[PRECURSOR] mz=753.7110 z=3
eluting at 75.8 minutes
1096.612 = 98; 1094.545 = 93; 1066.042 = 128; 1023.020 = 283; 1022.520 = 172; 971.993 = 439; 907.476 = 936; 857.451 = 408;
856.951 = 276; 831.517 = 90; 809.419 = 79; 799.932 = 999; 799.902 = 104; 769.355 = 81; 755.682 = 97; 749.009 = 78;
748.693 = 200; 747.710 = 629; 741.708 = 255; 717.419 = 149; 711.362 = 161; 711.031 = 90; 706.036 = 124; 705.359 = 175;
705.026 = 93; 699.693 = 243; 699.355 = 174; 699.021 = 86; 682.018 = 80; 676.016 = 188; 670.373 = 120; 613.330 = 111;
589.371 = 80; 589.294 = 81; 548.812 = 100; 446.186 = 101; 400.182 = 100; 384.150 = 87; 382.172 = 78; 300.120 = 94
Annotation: {"589.371": "y5", "717.419": "y6 +Q", "1096.612": "y9 +HEL", "548.812": "y9++", "613.330": "y10++ +E", "799.932": "y13++ +PYL", "856.951": "y14++ +N", "907.476": "y15++ +T", "971.993": "y16++ +E", "1022.520": "y17++ +T", "682.018": "y17+++", "1066.042": "y18++ +S", "711.031": "y18+++", "1094.545": "y19++ +G", "446.186": "b5", "747.710": "p-H2O+++", "769.355": "int(PYLEHE)", "711.362": "y18+++ isotope", "857.451": "y14++ isotope", "1023.020": "y17++ isotope"}
Hits:
* AGSTETNPYLEHELQTLLSR	0.99
Calculated monoisotopic mass: 2258.1179 Da; Error: -3.0 ppm; Matched intensity: 68%; Backbone bonds with an ion: 11 of 19; Observed mass: 2258.111 Da

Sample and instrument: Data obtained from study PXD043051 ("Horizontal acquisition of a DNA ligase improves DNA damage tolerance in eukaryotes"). Source species: Adineta vaga. Experimental condition: material: whole animal soluble protein extract. The proteins had been digested by trypsin. The data come from timsTOF Pro.